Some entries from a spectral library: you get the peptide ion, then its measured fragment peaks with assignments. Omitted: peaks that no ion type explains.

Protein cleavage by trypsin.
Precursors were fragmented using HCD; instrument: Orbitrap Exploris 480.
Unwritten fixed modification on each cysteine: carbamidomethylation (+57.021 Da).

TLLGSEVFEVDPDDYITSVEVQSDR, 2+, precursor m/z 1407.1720
120.081 23 Imm-F
136.075 18 Imm-Y
175.119 13 y1
187.144 8 a2
215.138 13 b2
277.119 4 internal FE
359.170 4 y3-H2O
377.179 10 y3
387.188 6 internal LGSE
505.235 21 y4
583.310 16 b6-H2O
601.323 14 b6
604.305 16 y5
672.396 8 a7
682.377 16 b7-H2O
700.384 15 b7
733.346 35 y6
829.446 11 b8-H2O
832.417 5 y7
919.445 16 y8
958.489 13 b9-H2O
976.494 15 b9
1020.497 32 y9
1057.554 5 b10-H2O
1133.587 12 y10
1190.601 6 b11
1296.639 16 y11
1411.677 9 y12
1526.679 5 y13
1623.746 100 y14
1738.771 53 y15
1837.838 23 y16
1966.898 13 y17
2113.971 14 y18
2213.037 4 y19
Match probability: 0.99